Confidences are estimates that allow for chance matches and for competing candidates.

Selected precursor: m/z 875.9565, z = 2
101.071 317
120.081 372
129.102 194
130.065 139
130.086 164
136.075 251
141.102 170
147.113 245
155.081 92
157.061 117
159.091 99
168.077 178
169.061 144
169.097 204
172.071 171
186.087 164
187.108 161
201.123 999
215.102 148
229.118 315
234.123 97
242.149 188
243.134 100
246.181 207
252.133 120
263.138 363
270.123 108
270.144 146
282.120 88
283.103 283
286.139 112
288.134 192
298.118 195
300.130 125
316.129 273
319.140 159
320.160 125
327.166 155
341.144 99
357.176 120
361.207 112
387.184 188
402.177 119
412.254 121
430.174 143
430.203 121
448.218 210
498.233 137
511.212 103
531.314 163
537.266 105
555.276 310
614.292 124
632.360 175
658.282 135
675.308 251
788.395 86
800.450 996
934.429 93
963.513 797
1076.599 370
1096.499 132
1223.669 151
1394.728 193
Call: DIQGNFIYPATGLDVK 99%
Formula: C80H123N19O25
Precursor mass error: +2.7 ppm
Intensity explained: 70%
Backbone bonds with an ion: 11 of 15
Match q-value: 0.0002
Organism: Brugia malayi
Residues the ladder does not order: D1-I2, G4-N5, P9-A10, G12-L13
Explained peaks: 201.123 a2; 800.450 y8; 963.513 y9; 120.081 Imm-F; 1076.599 y10; 101.071 Imm-Q; 229.118 b2; 555.276 int(PATGLD); 675.308 b6; 136.075 Imm-Y; 147.113 y1; 246.181 y2; 169.097 int(PA); 129.102 y1-H2O; 1394.728 y13; 242.149 int(IQ); 387.184 int(TGLD); 632.360 y6; 172.071 int(GN); 141.102 int(PA-CO); 130.086 y1-NH3; 186.087 int(QG); 531.314 y5; 187.108 int(DV-CO); 319.140 int(GNF); 327.166 int(PATG); 1223.669 y11; 215.102 int(DV); 270.144 int(PAT); 658.282 b6-NH3; 300.130 int(QGN); 252.133 int(PAT-H2O); 357.176 b3; 361.207 y3; 286.139 int(GLD); 511.212 b5-NH3; 934.429 b8-NH3; 788.395 b7

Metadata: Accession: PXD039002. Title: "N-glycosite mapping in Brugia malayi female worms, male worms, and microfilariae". The sample was obtained from Brugia malayi. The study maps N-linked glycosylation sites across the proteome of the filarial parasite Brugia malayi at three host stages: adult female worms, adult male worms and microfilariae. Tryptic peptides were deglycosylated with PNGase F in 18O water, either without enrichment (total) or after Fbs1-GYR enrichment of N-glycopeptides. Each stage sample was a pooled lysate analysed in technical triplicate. Sample details: material: microfilariae; time: microfilariae; treatment: PNGase F deglycosylation in 18O water; extract: total tryptic peptides (no enrichment). Digest: trypsin. The peptide ions were fragmented by HCD; the mass spectrometer was Q Exactive.